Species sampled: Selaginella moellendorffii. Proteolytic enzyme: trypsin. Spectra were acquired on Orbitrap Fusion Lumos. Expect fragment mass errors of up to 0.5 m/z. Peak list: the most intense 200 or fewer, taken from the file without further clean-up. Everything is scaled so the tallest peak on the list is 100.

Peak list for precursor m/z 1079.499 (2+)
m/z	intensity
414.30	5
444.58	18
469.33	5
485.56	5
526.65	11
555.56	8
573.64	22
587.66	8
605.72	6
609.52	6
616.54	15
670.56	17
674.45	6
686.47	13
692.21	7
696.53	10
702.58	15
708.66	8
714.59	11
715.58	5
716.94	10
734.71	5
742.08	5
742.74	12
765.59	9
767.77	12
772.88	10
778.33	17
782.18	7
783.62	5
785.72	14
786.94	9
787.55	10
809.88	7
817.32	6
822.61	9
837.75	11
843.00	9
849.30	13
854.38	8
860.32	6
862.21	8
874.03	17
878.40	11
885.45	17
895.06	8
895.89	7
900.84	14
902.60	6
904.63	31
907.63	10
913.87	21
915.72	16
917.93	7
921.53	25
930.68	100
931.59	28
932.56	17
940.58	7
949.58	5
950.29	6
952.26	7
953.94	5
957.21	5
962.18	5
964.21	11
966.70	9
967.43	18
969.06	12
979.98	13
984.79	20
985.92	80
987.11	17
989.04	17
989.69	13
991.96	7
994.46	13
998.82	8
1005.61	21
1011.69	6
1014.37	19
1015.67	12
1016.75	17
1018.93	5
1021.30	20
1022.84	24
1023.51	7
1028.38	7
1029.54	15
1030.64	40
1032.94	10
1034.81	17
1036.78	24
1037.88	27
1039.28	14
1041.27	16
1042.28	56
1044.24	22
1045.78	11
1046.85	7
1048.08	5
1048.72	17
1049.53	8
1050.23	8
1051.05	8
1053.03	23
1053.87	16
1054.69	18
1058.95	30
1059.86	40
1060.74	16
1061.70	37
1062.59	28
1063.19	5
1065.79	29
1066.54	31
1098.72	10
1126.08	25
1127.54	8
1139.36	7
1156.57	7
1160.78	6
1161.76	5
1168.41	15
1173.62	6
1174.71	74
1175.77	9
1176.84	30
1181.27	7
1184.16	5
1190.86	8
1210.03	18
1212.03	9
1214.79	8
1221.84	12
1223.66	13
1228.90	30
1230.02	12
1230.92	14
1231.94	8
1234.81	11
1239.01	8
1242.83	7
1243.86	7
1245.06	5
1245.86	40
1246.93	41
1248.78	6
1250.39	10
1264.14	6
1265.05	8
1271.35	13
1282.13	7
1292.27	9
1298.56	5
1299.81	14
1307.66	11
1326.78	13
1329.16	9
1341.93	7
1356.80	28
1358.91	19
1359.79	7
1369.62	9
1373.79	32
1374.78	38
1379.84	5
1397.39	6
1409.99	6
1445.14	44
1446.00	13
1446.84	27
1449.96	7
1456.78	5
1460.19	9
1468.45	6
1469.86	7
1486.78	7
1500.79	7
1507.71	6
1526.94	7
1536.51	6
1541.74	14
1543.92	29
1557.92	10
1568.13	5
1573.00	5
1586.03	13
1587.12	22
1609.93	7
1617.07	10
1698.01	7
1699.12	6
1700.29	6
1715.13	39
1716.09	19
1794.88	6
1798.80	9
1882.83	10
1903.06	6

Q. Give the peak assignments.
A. 444.58 (y(4)) | 573.64 (y(5) +E) | 702.58 (y(6) +E) | 930.68 (y(8) +PM) | 1059.86 (y(9) +E) | 1174.71 (y(10) +D) | 1245.86 (y(11) +A) | 1373.79 (y(12) +Q) | 1543.92 (y(14) +VA) | 1044.24 (y(19)++) | 714.59 (b(7)) | 785.72 (b(8) +A) | 913.87 (b(9) +Q) | 984.79 (b(10) +A) | 1228.90 (b(12) +DE) | 1456.78 (b(14) +PM) | 1586.03 (b(15) +E) | 1715.13 (b(16) +E) | 555.56 (y(5)-H2O) | 1526.94 (y(14)-NH3) | 526.65 (b(5)-H2O) | 696.53 (b(7)-H2O) | 767.77 (b(8)-H2O) | 966.70 (b(10)-H2O) | 1698.01 (b(16)-NH3) | 587.66 (a(6)) | 715.58 (b(7) iso1) | 931.59 (y(8) iso1) | 1060.74 (y(9) iso1) | 1175.77 (y(10) iso1) | 1230.02 (b(12) iso1) | 1699.12 (b(16)-NH3 iso1) | 1716.09 (b(16) iso1)

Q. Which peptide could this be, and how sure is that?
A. ALETEAVAQADEPMEEPAEK
Probability: 99%

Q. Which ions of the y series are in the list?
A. y4, y5, y6, y8, y9, y10, y11, y12, y14 and y19.